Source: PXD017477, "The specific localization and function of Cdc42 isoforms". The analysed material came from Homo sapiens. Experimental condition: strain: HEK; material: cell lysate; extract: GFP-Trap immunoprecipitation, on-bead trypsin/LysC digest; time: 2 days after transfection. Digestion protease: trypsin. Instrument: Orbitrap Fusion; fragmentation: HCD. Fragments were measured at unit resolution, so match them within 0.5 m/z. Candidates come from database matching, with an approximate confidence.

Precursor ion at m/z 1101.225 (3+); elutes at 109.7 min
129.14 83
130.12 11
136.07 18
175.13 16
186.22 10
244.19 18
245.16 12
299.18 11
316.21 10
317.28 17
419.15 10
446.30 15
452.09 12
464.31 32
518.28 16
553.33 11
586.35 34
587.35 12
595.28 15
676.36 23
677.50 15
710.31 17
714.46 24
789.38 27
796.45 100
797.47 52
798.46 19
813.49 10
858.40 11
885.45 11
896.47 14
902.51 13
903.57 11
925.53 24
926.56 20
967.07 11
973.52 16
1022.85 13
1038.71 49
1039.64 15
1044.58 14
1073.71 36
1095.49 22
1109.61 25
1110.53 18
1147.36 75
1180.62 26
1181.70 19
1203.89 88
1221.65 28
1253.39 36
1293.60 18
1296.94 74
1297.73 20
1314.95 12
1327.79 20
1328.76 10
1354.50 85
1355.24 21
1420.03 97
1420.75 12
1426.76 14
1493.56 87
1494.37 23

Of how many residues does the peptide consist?
27 residues.

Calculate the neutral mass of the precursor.
That works out to 3300.653 Da: (m/z − 1.00728) × 3.

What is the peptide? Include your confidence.
STKFMDSVIFTLYNYASNQREEYLLLR
Posterior probability: 0.99
Competing matches: none found

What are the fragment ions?
1420.03	y23(2+)
1203.89	y19(2+)
1493.56	y24(2+)
1354.50	y22(2+)
1147.36	y18(2+)
1296.94	y21(2+)
1038.71	y25(3+)
1253.39	y20(2+)
1073.71	y17(2+)
464.31	b4
789.38	y6-17
1095.49	p-18(3+)
136.07	imm Y
710.31	b6
317.28	b3
175.13	y1
446.30	b4-18
595.28	b5
896.47	b8
1022.85	y16(2+)
1420.75	y11
885.45	y14(2+)
299.18	b3-18

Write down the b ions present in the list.
b3, b4, b5, b6 and b8.

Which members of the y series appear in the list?
y1, y11, y14, y16, y17, y18, y19, y20, y21, y22, y23, y24 and y25.

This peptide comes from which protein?
Ras GTPase-activating-like protein IQGAP1 (IQGAP1, P46940), residues 998 to 1024.